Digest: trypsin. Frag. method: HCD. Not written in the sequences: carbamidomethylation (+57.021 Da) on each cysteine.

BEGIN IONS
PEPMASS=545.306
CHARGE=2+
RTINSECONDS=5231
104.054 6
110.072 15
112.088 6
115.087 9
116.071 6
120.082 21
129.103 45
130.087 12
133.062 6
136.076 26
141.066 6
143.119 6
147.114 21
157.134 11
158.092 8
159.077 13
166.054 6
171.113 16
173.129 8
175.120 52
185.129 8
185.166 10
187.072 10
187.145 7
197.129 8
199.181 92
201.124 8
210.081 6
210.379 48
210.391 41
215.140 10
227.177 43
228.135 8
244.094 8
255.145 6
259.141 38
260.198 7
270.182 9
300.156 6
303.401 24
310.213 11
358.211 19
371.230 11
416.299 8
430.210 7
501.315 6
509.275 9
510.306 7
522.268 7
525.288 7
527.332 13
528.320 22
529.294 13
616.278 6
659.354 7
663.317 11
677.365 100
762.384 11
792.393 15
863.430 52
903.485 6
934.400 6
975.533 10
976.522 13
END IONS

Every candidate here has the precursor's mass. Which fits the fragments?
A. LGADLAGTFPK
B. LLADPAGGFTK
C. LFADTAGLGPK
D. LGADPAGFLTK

B

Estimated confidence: firm, 99%
Matched peaks: immonium F = 120.082, y1-H2O+ = 129.103, y1-NH3+ = 130.087, y1+ = 147.114, a2+ = 199.181, b2+ = 227.177, int. LAD = 300.156, int. PAGGF = 430.210, y5+ = 509.275, y7-H2O+ = 659.354, y7+ = 677.365, y8+ = 792.393, y9+ = 863.430, y10+ = 976.522